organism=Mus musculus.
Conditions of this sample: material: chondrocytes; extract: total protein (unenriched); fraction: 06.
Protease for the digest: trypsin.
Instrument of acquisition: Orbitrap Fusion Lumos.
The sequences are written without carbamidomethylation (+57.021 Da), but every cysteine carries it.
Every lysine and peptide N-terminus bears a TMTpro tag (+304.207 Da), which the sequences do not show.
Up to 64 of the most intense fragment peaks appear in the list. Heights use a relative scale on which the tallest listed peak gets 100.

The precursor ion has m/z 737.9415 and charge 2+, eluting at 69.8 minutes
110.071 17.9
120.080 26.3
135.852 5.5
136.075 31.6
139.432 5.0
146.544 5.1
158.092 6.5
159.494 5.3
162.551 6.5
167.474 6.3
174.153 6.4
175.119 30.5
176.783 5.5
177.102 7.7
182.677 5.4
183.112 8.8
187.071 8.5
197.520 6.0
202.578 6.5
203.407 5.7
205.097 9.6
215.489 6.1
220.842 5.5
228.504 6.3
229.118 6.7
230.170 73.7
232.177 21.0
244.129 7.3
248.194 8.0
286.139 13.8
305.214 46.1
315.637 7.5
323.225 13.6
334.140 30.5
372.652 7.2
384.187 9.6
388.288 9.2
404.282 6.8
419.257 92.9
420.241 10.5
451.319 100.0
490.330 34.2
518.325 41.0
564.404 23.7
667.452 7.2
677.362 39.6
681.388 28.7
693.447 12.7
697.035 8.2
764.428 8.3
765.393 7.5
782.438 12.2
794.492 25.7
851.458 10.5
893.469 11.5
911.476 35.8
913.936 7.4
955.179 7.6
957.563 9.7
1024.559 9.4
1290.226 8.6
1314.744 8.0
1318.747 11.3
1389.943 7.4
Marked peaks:
* 451.319 = y1 +K
* 564.404 = y2 +I
* 693.447 = y3 +E
* 794.492 = y4 +T
* 957.563 = y5 +Y
* 419.257 = b1 +N
* 518.325 = b2 +V
* 681.388 = b3 +Y
* 782.438 = b4 +T
* 911.476 = b5 +E
* 1024.559 = b6 +I
* 764.428 = b4-H2O
* 893.469 = b5-H2O
* 490.330 = a2
* 136.075 = imm. Y
* 305.214 = intact tag
Rank 1: NVYTEIK
Confidence in the match: 99%
Close rivals: nothing close
Theoretical neutral mass: 1473.8688 Da | Mass error: -0.3 ppm | Explained intensity: 49% | Backbone bonds with an ion: 6 of 6 | Neutral mass: 1473.868 Da